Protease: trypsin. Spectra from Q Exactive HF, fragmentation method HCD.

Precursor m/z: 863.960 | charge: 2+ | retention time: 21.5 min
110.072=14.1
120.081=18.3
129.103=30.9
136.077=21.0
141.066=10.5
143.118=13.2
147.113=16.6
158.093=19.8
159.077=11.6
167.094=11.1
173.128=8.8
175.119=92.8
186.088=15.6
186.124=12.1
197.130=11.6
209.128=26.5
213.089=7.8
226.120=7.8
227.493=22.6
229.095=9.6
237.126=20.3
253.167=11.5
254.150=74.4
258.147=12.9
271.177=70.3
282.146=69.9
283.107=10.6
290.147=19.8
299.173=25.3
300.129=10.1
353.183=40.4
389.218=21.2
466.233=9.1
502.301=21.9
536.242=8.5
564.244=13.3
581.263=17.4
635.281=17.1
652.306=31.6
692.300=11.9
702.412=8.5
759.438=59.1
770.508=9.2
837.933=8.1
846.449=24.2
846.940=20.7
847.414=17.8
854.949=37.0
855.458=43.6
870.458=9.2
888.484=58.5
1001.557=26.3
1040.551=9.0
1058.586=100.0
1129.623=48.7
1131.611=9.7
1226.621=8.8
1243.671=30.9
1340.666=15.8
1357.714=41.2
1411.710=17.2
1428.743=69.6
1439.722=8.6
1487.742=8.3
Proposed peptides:
  [+57.0215]-QIANNAGLEGSIIVDR - 0.30
  none of these - 0.70
Neutral mass: 1725.905 Da
Marked peaks: 175.119 [y1] | 290.147 [y2] | 389.218 [y3] | 502.301 [y4] | 702.412 [y6] | 759.438 [y7] | 888.484 [y8] | 1001.557 [y9] | 1058.586 [y10] | 1129.623 [y11] | 1243.671 [y12] | 1357.714 [y13] | 1428.743 [y14] | 186.088 [b1] | 299.173 [b2] | 870.458 [y8-18] | 1226.621 [y12-17] | 1340.666 [y13-17] | 1411.710 [y14-17] | 282.146 [b2-17] | 353.183 [b3-17] | 581.263 [b5-17] | 652.306 [b6-17] | 158.093 [a1] | 271.177 [a2] | 854.949 [precursor-18^2+] | 855.458 [precursor-17^2+] | 229.095 [int(NN)] | 258.147 [int(GSI)] | 300.129 [int(ANN)]